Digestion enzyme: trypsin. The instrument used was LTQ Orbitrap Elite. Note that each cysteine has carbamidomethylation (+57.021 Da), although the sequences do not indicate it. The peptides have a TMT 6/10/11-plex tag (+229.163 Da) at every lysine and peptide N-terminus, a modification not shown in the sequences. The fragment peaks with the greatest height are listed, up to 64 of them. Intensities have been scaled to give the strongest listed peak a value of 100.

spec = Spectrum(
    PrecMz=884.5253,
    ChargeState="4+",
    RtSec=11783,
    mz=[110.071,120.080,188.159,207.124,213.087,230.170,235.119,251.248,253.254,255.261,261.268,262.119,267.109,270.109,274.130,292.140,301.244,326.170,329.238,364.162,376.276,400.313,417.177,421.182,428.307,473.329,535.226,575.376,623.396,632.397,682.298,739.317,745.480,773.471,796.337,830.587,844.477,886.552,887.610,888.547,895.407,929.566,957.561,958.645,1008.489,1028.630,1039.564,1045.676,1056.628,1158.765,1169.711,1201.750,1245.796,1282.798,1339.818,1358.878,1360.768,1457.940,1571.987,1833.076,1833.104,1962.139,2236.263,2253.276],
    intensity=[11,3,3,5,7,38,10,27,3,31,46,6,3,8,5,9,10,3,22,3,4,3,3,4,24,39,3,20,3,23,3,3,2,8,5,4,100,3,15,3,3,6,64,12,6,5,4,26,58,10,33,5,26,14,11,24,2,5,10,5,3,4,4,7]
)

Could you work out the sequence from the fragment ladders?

The precursor appears at m/z 884.5253 with charge 4+; its neutral mass is 3534.072 Da.

The y series is read from the C-terminus and starts from water plus a proton (19.018):
y1 376.276: +357.258 = K(+229.16)
y2 473.329: +97.053 = P
y3 830.587: +357.258 = K(+229.16)
y4 887.610: +57.023 = G
y5 958.645: +71.035 = A
y6 1045.676: +87.031 = S
y7 1158.765: +113.089 = L/I
y8 1245.796: +87.031 = S
y9 1358.878: +113.082 = L/I
y10 1457.940: +99.062 = V
y11 1571.987: +114.047 = N
y13 1833.104: +261.117 = a gap (could be F + N, in either order)
y14 1962.139: +129.035 = E
y ion 2253.276: +291.137 = a gap (could be Q + Y, in either order)
Beyond the last y ion, up to the whole peptide (MH+): 1281.80 = an unresolved gap

b series, N-terminal end first, starting from the mass of a proton (1.007):
b1 329.238: +328.231 = V with the terminal +229.16
b2 428.307: +99.069 = V
b3 575.376: +147.069 = F
b4 632.397: +57.021 = G
b6 844.477: +212.080 = a gap (could be D + P, in either order)
b7 957.561: +113.084 = L/I
b8 1056.628: +99.067 = V
b9 1169.711: +113.083 = L/I
b10 1282.798: +113.087 = L/I
b11 1339.818: +57.020 = G

Joining the ladders at b 1339.818 and y 1962.139: 234.13 = a gap (could be H + P, in either order)

Partial sequence: VVFG[212.080 Da]LVLLG[234.13 Da]E[261.117 Da]NVLSLSAGKPK. Read L as L or I.

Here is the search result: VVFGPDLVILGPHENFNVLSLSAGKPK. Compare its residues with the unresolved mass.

PD accounts for the 212.080 gap (calc. 212.080).
PH accounts for the 234.13 gap (calc. 234.112).
NF accounts for the 261.117 gap (calc. 261.111).
Its calculated mass is 3534.058 Da, and the precursor gives 3534.072.

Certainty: 99%
Peak labels: 844.48 b6, 957.56 b7, 1056.63 b8, 473.33 y2, 230.17 tag ion, 1169.71 b9, 1045.68 y6, 1245.80 y8, 428.31 b2, 1358.88 y9, 632.40 b4, 329.24 b1, 575.38 b3, 887.61 y4, 1282.80 b10, 958.65 y5, 1339.82 b11, 110.07 Imm-H, 1571.99 y11, 1158.77 y7, 235.12 int(PH), 301.24 a1, 292.14 int(GPH), 270.11 int(GPD), 2253.28 y17, 213.09 int(PD), 262.12 int(NF), 929.57 a7, 207.12 int(PH-CO), 1457.94 y10, 1028.63 a8, 1039.56 b17(2+), 1962.14 y14, 421.18 int(GPHE), 2236.26 y17-NH3, 830.59 y3, 376.28 y1, 120.08 Imm-F, 1833.10 y13, 623.40 y8(2+), 739.32 int(PHENFN), 364.16 int(PHE), 417.18 int(FGPD), 267.11 int(HE), 400.31 a2, 326.17 int(PDL)